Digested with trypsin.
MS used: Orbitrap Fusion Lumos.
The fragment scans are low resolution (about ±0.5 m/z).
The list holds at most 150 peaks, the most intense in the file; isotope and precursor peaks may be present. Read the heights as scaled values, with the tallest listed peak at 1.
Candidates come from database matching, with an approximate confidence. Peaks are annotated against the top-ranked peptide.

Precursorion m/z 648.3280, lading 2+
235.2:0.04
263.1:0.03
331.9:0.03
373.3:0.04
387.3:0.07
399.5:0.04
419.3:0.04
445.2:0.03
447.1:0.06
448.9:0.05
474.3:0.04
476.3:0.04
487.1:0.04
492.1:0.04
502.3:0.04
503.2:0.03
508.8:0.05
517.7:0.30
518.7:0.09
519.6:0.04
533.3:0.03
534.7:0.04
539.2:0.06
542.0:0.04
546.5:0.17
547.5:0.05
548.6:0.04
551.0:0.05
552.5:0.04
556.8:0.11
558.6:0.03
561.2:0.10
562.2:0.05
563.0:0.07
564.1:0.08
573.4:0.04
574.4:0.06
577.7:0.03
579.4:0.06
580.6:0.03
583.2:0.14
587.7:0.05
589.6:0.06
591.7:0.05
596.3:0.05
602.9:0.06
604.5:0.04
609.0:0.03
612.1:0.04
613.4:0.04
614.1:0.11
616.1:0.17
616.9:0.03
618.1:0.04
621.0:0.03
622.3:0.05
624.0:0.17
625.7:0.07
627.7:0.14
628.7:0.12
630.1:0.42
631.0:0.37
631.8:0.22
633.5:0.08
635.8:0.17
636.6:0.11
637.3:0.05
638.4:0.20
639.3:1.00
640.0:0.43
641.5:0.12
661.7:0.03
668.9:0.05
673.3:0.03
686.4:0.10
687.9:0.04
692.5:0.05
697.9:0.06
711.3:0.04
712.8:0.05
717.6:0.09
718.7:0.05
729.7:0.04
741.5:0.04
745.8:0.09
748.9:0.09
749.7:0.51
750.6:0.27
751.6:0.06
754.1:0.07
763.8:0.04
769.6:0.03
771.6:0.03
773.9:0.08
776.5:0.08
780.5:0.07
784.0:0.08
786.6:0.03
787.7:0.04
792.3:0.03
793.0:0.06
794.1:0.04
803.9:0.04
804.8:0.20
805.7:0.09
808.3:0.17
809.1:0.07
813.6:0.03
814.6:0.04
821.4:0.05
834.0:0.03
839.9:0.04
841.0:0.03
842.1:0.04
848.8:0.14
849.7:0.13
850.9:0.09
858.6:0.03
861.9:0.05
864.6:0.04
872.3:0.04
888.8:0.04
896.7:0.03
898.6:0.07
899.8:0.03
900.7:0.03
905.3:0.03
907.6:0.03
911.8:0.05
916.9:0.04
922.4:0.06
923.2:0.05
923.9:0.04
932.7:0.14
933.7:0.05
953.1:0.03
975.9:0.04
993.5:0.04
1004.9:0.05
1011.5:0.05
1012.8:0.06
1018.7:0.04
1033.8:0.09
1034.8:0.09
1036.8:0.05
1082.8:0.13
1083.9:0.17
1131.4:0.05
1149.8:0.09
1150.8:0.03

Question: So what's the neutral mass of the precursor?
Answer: Multiplying (m/z − 1.00728) by 2 gives a neutral mass of 1294.641 Da.

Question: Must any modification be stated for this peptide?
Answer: No, nothing to report.

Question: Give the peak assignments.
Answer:
717.6	y6
804.8	y7
932.7	y8
1033.8	y9
517.7	y9^2
579.4	b5
1149.8	b10
786.6	y7-H2O
474.3	b4-H2O
776.5	b7-H2O
1018.7	b9-H2O
639.3	precursor-H2O^2
718.7	y6 13C
805.7	y7 13C
933.7	y8 13C
1150.8	b10 13C

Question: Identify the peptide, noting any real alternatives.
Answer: DFTQSSQEILK
Assignment confidence: confident
Alternative assignments: none

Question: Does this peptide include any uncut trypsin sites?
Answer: There are none.

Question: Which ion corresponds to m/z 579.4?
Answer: The peak at m/z 579.4 belongs to b5, i.e. the first 5 residues (DFTQS), charge 1+.

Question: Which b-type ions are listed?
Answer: b5 and b10.